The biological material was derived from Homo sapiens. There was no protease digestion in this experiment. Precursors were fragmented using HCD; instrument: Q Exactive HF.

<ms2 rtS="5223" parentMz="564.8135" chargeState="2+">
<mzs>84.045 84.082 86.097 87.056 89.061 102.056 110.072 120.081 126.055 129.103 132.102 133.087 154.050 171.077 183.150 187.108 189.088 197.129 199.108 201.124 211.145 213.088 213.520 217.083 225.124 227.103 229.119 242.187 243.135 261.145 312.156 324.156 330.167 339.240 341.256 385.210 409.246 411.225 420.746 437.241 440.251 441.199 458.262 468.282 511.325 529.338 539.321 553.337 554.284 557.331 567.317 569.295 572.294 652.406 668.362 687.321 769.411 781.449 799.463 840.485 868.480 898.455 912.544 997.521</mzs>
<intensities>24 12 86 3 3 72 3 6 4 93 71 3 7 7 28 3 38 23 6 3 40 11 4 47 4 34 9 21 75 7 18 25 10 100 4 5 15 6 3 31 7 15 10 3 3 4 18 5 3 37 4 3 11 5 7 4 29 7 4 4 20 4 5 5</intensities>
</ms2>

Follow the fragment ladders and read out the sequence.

The precursor's neutral mass is 1127.612 Da, given m/z 564.8135 and charge 2+.

From a start of water plus a proton (19.018), the y ions read from the C-terminal end:
y1 132.102: +113.084 = L/I
y2 261.145: +129.043 = E
y 572.294: +311.149 = an open gap
y 799.463: +227.169 = perhaps K + V (order unknown)
y 912.544: +113.081 = L/I
Whole peptide (MH+) minus the last y ion: 216.08 = perhaps C + L/I, or D + T, or E + S (order unknown)

Reading from the N-terminal end, the b series starts at a proton (1.007):
b2 217.083: +216.076 = perhaps C + L/I, or D + T, or E + S (order unknown)
b3 330.167: +113.084 = L/I
b4 458.262: +128.095 = K
b5 557.331: +99.069 = V
b7 769.411: +212.080 = perhaps D + P (order unknown)
b8 868.480: +99.069 = V
b9 997.521: +129.041 = E
The gap from the last b ion to the whole peptide (MH+, less water) is 113.09, which corresponds to L/I

So far the sequence reads <216.076>LKV<212.080>VEL, with masses in place of the unread parts. Each L may be isoleucine.

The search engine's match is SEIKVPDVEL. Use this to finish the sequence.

SE accounts for the 216.076 gap (calc. 216.075).
PD accounts for the 212.080 gap (calc. 212.080).
Whole peptide: calculated 1127.607 Da, measured 1127.612.

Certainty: 99%
Peak assignments:
m/z 84.045: imm. E-18
m/z 84.082: imm. K-17
m/z 86.097: imm. L/I
m/z 102.056: imm. E
m/z 132.102: y1
m/z 189.088: a2
m/z 197.129: internal VP
m/z 201.124: internal VE-28
m/z 213.088: internal PD
m/z 217.083: b2
m/z 229.119: internal VE
m/z 242.187: internal IK
m/z 243.135: y2-18
m/z 261.145: y2
m/z 312.156: b3-18
m/z 330.167: b3
m/z 341.256: internal IKV
m/z 385.210: b7^2+
m/z 411.225: internal VPDV
m/z 440.251: b4-18
m/z 441.199: internal PDVE
m/z 458.262: b4
m/z 529.338: a5
m/z 539.321: b5-18
m/z 554.284: y5-18
m/z 557.331: b5
m/z 572.294: y5
m/z 769.411: b7
m/z 781.449: y7-18
m/z 799.463: y7
m/z 840.485: a8
m/z 868.480: b8
m/z 912.544: y8
m/z 997.521: b9